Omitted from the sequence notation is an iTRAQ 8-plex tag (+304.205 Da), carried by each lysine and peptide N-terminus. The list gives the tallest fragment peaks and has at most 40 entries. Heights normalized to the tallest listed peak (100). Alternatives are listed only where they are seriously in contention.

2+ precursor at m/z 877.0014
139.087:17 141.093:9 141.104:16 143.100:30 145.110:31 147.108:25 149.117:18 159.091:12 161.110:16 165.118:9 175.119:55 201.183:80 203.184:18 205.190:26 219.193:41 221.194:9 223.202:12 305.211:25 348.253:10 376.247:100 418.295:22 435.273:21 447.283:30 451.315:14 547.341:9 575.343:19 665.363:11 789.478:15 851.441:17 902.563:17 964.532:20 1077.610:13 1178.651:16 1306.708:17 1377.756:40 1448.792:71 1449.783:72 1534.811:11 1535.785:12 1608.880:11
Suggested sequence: AAQTLLWTELFR
How sure: confident, 99%
Next best: none
Formula: C75[13C]7H129N20[15N]O21
Calculated mass: 1751.9877 Da
Error: +0.3 ppm
Matched intensity: 44%
Bonds covered: 9 of 11
Observed mass: 1751.988 Da
Residues whose order the peaks leave open: T8-E9, L10-F11
Ions assigned:
175.119,y1+
435.273,y3+
665.363,y5+
851.441,y6+
964.532,y7+
1077.610,y8+
1178.651,y9+
1306.708,y10+
1377.756,y11+
376.247,b1+
447.283,b2+
575.343,b3+
789.478,b5+
902.563,b6+
348.253,a1+
547.341,a3+
159.091,W immonium
305.211,whole tag

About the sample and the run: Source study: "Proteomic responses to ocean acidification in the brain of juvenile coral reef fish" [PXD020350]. Sample from Acanthochromis polyacanthus. Conditions of this sample: material: whole brain; time: juvenile, 5 weeks old; extract: protein, tryptic peptides, SCX fractionated; mixed channels: control and elevated CO2 (short-term, long-term, inter-generational) for sensitive and tolerant parental phenotypes. Proteolytic enzyme: trypsin. The instrument was Q Exactive HF.